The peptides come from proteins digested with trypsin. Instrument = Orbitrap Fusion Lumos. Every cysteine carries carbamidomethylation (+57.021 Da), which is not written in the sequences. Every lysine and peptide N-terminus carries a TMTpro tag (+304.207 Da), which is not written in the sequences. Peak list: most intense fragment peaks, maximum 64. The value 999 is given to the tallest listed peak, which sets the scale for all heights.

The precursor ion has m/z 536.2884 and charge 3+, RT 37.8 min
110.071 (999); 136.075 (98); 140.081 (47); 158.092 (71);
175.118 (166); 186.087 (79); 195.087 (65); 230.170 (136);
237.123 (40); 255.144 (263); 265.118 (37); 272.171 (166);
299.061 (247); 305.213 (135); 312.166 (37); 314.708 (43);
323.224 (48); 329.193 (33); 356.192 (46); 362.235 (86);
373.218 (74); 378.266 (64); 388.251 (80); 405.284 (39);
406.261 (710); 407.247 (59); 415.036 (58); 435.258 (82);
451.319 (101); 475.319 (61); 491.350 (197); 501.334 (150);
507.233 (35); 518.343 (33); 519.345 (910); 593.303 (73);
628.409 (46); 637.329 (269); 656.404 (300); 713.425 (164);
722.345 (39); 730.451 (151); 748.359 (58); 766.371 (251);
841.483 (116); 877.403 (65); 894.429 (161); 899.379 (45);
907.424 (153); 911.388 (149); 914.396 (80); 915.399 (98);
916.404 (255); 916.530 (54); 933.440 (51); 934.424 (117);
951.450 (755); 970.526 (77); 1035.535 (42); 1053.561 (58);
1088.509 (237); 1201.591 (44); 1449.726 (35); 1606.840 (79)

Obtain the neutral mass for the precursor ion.
It comes to 1605.843 Da, via (m/z − 1.00728) × 3.

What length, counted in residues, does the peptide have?
Length: 11 residues.

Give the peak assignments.
  175.118 y1
  272.171 y2
  373.218 y3
  637.329 y5
  766.371 y6
  894.429 y7
  951.450 y8
  1088.509 y9
  1201.591 y10
  406.261 b1
  519.345 b2
  656.404 b3
  713.425 b4
  841.483 b5
  970.526 b6
  158.092 y1-NH3
  255.144 y2-NH3
  356.192 y3-NH3
  748.359 y6-H2O
  877.403 y7-NH3
  933.440 y8-H2O
  934.424 y8-NH3
  501.334 b2-H2O
  1053.561 b7-H2O
  378.266 a1
  491.350 a2
  628.409 a3
  1606.840 parent
  186.087 int. GQ
  195.087 int. HG
  237.123 int. TY-CO
  265.118 int. TY
  110.071 H immonium
  136.075 Y immonium
  305.213 cleaved tag

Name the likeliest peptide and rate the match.
1) TLHGQETYTPR (prob. 0.99)

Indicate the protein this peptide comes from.
Protein misato homolog 1 (Msto1, Q2YDW2), residues 56 to 66.

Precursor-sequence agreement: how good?
Since the calculated m/z is 536.2885, the error works out to -0.1 ppm.

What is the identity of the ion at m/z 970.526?
The peak at m/z 970.526 belongs to b6, i.e. the first 6 residues (TLHGQE), charge 1+.

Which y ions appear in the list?
y1, y2, y3, y5, y6, y7, y8, y9 and y10.